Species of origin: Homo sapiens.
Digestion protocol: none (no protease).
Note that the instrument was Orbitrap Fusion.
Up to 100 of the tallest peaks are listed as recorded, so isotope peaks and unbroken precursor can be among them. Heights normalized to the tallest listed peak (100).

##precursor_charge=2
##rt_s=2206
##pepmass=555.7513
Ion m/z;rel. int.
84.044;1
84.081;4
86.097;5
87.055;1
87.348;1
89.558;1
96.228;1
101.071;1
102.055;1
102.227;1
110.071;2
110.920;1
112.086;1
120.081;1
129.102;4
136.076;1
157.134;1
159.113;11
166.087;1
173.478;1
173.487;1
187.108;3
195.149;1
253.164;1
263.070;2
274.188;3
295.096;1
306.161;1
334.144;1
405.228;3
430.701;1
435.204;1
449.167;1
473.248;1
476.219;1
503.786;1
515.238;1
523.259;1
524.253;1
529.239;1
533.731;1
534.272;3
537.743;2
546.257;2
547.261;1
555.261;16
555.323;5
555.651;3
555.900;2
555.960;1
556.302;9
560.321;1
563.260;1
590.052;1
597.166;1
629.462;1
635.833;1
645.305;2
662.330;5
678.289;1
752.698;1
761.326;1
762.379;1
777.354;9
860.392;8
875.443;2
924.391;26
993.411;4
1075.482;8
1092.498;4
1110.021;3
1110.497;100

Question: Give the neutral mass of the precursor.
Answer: Using (m/z − 1.00728) × 2, the mass is 1109.488 Da.

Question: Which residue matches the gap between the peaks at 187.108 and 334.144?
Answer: The gap comes to 147.036. The residue that fits is methionine (M) with oxidation, residue mass 147.035.

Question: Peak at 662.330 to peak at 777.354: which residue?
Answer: The separation is 115.024, consistent with aspartate (D) at residue mass 115.027.

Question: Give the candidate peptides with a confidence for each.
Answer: SVM(ox)DQEMRV (99%)

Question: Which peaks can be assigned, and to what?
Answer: imm(E-H2O) (84.044), imm(Q) (101.071), imm(E) (102.055), imm(R-NH3) (112.086), a2 (159.113), b2 (187.108), y2 (274.188), b3 (334.144), y3 (405.228), b4 (449.167), y4 (534.272), y5-NH3 (645.305), y5 (662.330), y6 (777.354), y7-CH4SO (860.392), y7 (924.391), b8 (993.411), prec (1110.497)

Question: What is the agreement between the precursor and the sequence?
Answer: The computed m/z is 555.7495; the error is therefore +3.2 ppm.